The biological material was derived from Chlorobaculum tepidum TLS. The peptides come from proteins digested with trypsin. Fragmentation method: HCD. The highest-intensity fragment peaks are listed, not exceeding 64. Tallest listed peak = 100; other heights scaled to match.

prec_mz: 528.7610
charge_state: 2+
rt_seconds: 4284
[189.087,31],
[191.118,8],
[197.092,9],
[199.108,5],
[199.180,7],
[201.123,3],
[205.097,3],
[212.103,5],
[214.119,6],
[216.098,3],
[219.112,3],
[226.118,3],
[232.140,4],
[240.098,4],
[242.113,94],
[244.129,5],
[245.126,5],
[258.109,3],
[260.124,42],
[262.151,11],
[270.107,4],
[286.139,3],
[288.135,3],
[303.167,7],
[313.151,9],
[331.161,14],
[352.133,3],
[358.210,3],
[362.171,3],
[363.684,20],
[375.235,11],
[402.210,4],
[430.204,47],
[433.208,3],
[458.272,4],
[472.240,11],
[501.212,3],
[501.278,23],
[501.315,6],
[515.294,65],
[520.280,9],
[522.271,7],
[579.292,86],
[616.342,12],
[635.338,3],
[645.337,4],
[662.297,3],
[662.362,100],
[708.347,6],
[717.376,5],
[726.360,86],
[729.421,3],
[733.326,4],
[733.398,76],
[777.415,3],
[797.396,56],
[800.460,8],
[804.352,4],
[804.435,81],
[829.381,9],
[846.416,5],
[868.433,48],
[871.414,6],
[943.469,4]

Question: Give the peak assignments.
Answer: 262.151 = y(2) +SR; 375.235 = y(3) +L; 522.271 = y(4) +M(ox); 579.292 = y(5) +G; 726.360 = y(6) +F; 363.684 = y(6)(2+); 797.396 = y(7) +A; 868.433 = y(8) +A; 189.087 = b(2) +ST; 260.124 = b(3) +A; 331.161 = b(4) +A; 245.126 = y(2)-NH3; 358.210 = y(3)-NH3; 458.272 = y(4)-CH4SO; 515.294 = y(5)-CH4SO; 662.362 = y(6)-CH4SO; 708.347 = y(6)-H2O; 733.398 = y(7)-CH4SO; 804.435 = y(8)-CH4SO; 242.113 = b(3)-H2O; 313.151 = b(4)-H2O; 303.167 = a(4); 191.118 = internal AF-CO; 201.123 = internal LS; 205.097 = internal FG; 219.112 = internal AF; 226.118 = internal TAA-H2O; 244.129 = internal TAA; 352.133 = internal FGM(ox)

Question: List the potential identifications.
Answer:
1) STAAFGM(ox)LSR: 0.99
Apparently also in the isolation window: QEAIDAAIAR (2+, m/z 529.29): 258.109 = b(2); 501.315 = y(5); 616.342 = y(6); 729.421 = y(7); 800.460 = y(8)